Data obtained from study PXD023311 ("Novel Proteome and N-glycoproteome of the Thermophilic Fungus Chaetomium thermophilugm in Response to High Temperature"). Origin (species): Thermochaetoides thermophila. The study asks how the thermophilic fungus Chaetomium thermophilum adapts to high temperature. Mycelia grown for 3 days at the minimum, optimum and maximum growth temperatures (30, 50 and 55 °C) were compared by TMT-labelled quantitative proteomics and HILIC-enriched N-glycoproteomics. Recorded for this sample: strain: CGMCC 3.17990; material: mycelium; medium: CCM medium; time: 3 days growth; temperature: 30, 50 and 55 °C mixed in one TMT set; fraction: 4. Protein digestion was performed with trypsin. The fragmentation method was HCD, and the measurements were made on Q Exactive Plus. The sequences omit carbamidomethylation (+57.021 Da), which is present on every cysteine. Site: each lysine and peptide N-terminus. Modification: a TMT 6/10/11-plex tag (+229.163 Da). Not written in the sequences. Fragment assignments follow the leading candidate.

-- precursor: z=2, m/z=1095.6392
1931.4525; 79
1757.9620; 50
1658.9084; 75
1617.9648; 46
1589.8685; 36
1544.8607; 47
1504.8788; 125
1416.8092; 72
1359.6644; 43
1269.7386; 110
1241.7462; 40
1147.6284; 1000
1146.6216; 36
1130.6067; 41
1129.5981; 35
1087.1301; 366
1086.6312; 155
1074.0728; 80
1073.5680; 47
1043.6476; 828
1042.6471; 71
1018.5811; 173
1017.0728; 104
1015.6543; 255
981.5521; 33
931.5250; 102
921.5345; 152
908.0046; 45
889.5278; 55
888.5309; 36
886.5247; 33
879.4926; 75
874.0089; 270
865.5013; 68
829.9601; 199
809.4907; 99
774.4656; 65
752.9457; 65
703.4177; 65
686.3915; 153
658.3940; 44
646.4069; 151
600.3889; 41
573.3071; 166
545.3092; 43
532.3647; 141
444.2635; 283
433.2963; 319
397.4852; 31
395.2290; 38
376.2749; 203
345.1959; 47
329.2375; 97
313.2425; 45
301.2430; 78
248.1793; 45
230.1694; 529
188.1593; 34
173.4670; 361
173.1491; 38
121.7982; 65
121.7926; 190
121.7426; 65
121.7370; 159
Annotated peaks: 230.1694 -> cleaved tag, 301.2430 -> a1, 329.2375 -> b1, 376.2749 -> y1, 433.2963 -> y2, 444.2635 -> b2, 532.3647 -> y3, 545.3092 -> a3, 573.3071 -> b3, 600.3889 -> int ELK, 646.4069 -> y4, 658.3940 -> a4, 686.3915 -> b4, 752.9457 -> y9++, 774.4656 -> y5, 809.4907 -> y10++, 829.9601 -> b10++, 865.5013 -> y11-NH3++, 874.0089 -> y11++, 879.4926 -> b11++, 908.0046 -> b12++, 921.5345 -> y6, 931.5250 -> y12++, 1015.6543 -> a5, 1043.6476 -> b5, 1086.6312 -> prec-H2O++, 1087.1301 -> prec-NH3++, 1130.6067 -> y8-NH3, 1147.6284 -> y8, 1241.7462 -> a7, 1269.7386 -> b7, 1416.8092 -> b8, 1504.8788 -> y9, 1544.8607 -> b9, 1617.9648 -> y10, 1658.9084 -> b10
Candidates, best first:
  VDELKPEFQNVGK, firm
Bond coverage: 11 of 12
Neutral mass: 2189.264 Da
Stretches of unproven order: P6-E7